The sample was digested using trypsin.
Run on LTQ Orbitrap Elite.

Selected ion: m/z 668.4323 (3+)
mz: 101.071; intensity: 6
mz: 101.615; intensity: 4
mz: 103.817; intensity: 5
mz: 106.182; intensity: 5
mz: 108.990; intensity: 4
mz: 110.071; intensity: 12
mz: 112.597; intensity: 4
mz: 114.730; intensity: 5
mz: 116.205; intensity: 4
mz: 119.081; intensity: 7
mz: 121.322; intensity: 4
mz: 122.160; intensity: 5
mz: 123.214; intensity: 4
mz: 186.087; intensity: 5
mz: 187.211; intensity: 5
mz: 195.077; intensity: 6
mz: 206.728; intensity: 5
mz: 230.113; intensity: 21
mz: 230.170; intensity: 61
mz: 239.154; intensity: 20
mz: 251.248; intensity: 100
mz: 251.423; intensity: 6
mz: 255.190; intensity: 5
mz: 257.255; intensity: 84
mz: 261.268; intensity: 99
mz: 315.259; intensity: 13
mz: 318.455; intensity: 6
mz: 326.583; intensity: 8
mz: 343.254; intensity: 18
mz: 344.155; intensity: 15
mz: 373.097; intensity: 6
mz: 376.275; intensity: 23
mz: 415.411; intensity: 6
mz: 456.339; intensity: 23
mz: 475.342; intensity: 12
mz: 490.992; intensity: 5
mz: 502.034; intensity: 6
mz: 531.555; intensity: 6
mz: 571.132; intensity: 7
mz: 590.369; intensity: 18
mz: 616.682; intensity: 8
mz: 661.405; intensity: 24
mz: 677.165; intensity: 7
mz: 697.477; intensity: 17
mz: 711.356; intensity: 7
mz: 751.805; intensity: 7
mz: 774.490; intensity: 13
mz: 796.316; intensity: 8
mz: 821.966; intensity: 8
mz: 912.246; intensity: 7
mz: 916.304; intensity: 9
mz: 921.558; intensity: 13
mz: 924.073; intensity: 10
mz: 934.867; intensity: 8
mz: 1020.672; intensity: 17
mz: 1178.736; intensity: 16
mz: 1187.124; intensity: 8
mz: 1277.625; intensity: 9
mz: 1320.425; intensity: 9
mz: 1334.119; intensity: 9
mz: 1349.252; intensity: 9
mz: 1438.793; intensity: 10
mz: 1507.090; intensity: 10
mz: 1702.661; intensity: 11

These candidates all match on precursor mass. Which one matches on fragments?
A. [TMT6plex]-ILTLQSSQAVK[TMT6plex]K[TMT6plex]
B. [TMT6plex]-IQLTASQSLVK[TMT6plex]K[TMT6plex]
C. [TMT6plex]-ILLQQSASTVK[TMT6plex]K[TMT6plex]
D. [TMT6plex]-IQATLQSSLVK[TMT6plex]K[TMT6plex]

Selected: C, [TMT6plex]-ILLQQSASTVK[TMT6plex]K[TMT6plex]. For the b and y ions, the match counts are 4 for A, 2 for B, 7 for C and 2 for D.

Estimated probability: 98%
Peak assignments: 230.170 (tag ion), 376.275 (y1), 456.339 (b2), 343.254 (b1), 1020.672 (y5), 697.477 (b4), 1178.736 (y7), 315.259 (a1), 774.490 (y10++), 101.071 (Q immonium)